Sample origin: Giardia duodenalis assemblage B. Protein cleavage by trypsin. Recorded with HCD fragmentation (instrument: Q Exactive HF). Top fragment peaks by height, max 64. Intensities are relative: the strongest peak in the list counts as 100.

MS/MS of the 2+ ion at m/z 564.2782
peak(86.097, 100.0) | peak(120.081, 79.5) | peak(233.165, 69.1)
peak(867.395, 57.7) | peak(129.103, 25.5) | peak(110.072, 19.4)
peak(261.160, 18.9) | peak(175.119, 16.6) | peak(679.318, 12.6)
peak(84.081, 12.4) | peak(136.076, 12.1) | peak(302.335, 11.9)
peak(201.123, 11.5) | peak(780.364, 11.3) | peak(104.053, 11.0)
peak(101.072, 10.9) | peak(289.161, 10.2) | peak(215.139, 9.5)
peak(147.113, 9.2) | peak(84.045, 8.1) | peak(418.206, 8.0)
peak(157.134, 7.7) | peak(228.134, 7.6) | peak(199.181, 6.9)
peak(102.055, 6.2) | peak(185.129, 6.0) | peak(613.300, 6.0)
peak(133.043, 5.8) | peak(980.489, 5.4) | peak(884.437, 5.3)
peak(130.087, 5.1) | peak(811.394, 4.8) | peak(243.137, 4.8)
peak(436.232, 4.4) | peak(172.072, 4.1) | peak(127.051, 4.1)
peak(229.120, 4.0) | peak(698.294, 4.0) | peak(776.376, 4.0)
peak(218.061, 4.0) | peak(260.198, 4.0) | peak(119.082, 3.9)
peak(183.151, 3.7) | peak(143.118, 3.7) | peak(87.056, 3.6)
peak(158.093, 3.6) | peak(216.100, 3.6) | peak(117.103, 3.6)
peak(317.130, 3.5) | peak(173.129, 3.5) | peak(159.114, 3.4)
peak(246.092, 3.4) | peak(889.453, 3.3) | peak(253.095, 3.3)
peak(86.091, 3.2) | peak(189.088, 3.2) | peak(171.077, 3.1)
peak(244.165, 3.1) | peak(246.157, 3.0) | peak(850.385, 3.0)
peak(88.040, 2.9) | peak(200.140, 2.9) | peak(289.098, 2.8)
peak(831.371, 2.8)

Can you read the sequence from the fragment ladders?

Neutral mass 1126.542 Da (precursor m/z 564.2782, 2+).

y ions: C-terminus first, starting mass water plus a proton (19.018):
y1 175.119: +156.101 = R
y? 289.161: +114.042 = a mass that would fit N, or G + G
y? 418.206: +129.045 = E
y? 679.318: +261.112 = maybe F + N; order not shown
y? 780.364: +101.046 = T
y? 867.395: +87.031 = S
y? 980.489: +113.094 = L/I
From: last y ion; to: whole peptide (MH+); difference: 147.06 = F

Together the steps give FLST(261.112 Da)E(114.042 Da)R, with each open stretch written as its mass. L = Leu or Ile.

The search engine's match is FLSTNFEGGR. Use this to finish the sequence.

261.112: NF, 261.111 by calculation
114.042: GG, 114.043 by calculation
Total: 1126.541 Da calculated, 1126.542 Da from the precursor.

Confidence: near certain, 99%
Fragment assignments:
175.119 y1
289.161 y3
418.206 y4
679.318 y6
780.364 y7
867.395 y8
980.489 y9
261.160 b2
158.093 y1-NH3
233.165 a2
171.077 internal ST-H2O
173.129 internal LS-CO
189.088 internal ST
201.123 internal LS
216.100 internal TN
84.045 imm. E-H2O
86.097 imm. L/I
87.056 imm. N
102.055 imm. E
120.081 imm. F